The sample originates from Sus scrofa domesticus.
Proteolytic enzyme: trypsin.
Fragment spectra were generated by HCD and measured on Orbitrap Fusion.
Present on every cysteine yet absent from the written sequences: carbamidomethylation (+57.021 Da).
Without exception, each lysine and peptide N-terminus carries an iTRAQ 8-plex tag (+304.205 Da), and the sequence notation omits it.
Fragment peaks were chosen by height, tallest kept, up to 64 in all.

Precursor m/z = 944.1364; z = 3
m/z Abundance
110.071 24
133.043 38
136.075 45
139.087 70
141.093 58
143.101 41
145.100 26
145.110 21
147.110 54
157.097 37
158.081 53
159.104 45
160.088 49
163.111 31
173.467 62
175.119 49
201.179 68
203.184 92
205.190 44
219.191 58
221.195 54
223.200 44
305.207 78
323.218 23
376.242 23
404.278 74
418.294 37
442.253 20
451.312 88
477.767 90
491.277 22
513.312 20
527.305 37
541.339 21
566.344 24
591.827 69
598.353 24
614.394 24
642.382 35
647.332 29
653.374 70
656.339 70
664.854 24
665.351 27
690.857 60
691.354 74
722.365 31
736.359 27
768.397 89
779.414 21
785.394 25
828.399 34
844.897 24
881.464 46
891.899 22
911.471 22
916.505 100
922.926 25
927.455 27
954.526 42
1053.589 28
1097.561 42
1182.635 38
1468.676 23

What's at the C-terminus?
K, that is, lysine.

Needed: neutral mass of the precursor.
Multiplying (m/z − 1.00728) by 3 gives a neutral mass of 2829.387 Da.

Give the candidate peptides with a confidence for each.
{"VHTPSGAVEECYVSELDSDK": "99%"}

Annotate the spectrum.
b_7 2+ (477.767) | y_4 (768.397) | y_1 (451.312) | b_1 (404.278) | b_10 2+ (656.339) | y_3 (653.374) | b_9 2+ (591.827) | immonium Y (136.075) | b_7 (954.526) | y_7 (1097.561) | immonium C(cam) (133.043) | b_9 (1182.635) | b_8 2+ (527.305) | b_3 (642.382) | b_10-H2O 2+ (647.332) | b_8 (1053.589) | b_11 2+ (736.359) | y_2 (566.344) | immonium H (110.071) | a_3 (614.394) | b_2 (541.339) | b_6 2+ (442.253)

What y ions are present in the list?
y1, y2, y3, y4 and y7.

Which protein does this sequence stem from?
Filamin C (FLNC, A0A8D0QL10), residues 2460 to 2479; the same sequence is also encoded elsewhere (other genes: 6).

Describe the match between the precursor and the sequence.
Since the calculated m/z is 944.1390, the error works out to -2.8 ppm.

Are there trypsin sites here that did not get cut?
No.